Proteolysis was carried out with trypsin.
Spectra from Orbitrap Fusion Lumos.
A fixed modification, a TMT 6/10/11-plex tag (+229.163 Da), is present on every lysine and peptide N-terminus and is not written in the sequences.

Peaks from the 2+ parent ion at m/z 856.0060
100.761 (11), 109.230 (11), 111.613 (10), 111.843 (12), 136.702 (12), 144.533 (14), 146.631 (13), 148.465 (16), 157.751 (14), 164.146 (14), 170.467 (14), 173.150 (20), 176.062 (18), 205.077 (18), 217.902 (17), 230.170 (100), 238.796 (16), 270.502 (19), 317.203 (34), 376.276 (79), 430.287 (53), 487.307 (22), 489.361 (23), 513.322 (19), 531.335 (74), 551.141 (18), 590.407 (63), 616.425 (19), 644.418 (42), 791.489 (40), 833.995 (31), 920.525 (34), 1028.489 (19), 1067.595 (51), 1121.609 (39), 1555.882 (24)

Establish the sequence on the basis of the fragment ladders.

In neutral form, the 2+ precursor at m/z 856.0060 has a mass of 1709.997 Da.

For the y series, read from the C-terminus and start from water plus a proton (19.018):
y1 376.276: +357.258 = K(+229.16)
y2 489.361: +113.085 = L/I
y3 590.407: +101.046 = T
y ion 920.525: +330.118 = residues not identified by this step
y ion 1067.595: +147.070 = F
How far from the last y ion to MH+? 643.41 = residues not identified by this step

b series, N-terminal residue first, counted from a proton (1.007):
b1 317.203: +316.196 = S with the terminal +229.16
b2 430.287: +113.084 = L/I
b3 531.335: +101.048 = T
b4 644.418: +113.083 = L/I
b5 791.489: +147.071 = F
b ion 1121.609: +330.120 = residues not identified by this step
Whole peptide (MH+, less water) minus the last b ion: 571.39 = residues not identified by this step

The steps fix SLTLF[gap 330.120]TLK, where a mass stands for residues that they leave open. L is written for L/I.

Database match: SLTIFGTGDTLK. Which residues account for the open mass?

330.120 = GTGD (calculated 330.118)
Whole peptide: calculated 1709.997 Da, measured 1709.997.

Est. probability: 99%
Fragment matches: tag ion at 230.170; b1+ at 317.203; y1+ at 376.276; b2+ at 430.287; y2+ at 489.361; b3-H2O+ at 513.322; b3+ at 531.335; y3+ at 590.407; a4+ at 616.425; b4+ at 644.418; b5+ at 791.489; y7+ at 920.525; y8+ at 1067.595; b9+ at 1121.609